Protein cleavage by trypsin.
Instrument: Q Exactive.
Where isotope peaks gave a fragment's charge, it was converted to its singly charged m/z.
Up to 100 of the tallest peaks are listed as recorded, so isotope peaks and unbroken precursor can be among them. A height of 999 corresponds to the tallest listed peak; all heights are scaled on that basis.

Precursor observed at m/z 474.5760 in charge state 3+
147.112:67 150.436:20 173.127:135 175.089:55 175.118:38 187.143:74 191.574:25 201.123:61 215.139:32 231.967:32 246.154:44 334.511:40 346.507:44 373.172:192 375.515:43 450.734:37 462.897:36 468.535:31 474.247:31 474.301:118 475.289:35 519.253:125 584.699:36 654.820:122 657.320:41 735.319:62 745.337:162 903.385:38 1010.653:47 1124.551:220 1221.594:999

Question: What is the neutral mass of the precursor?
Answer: 1420.706 Da [(m/z − 1.00728) × 3].

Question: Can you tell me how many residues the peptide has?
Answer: 14 residues.

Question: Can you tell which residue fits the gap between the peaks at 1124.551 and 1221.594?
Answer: Between the peaks lies a gap of 97.043, matching proline (P), for which the residue mass is 97.053.

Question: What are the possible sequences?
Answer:
- ISPSHSRPPGGSDK - very strong, 99%

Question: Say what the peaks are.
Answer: {"147.112": "y1", "173.127": "a2", "175.089": "y3++", "201.123": "b2", "375.515": "y11+++", "450.734": "y9++", "519.253": "y10++", "654.820": "y13++", "657.320": "y7", "1124.551": "y11", "1221.594": "y12"}